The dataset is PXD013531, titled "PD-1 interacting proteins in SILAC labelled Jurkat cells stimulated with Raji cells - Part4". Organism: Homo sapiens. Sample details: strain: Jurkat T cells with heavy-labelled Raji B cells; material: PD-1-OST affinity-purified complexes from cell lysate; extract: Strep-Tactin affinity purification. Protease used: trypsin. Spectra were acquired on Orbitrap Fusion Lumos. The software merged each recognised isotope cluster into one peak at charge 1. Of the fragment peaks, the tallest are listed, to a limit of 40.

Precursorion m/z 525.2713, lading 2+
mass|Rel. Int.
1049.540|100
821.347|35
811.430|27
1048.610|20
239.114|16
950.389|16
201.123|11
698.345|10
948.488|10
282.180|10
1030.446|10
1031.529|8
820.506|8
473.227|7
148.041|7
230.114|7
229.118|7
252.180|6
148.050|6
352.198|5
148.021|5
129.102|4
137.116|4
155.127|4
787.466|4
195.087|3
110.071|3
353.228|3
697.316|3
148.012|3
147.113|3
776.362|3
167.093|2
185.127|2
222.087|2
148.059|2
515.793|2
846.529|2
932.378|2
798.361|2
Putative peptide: THLTEDTPK[+8.0142] [99%]
Modifications: a heavy SILAC label on K9
Elemental formula: C38[13C]6H72N10[15N]2O17
Monoisotopic mass: 1048.5280 Da
Error: +0.0 ppm
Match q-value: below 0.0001
Precursor neutral mass: 1048.528 Da
Fragment ions:
y(1) 155.127
y(2) 252.180
y(3) 353.228
y(6) 698.345
y(7) 811.430
y(8) 948.488
b(2) 239.114
b(3) 352.198
b(6) 697.316
b(7) 798.361
y(1)-H2O 137.116
p 1049.540
immonium H 110.071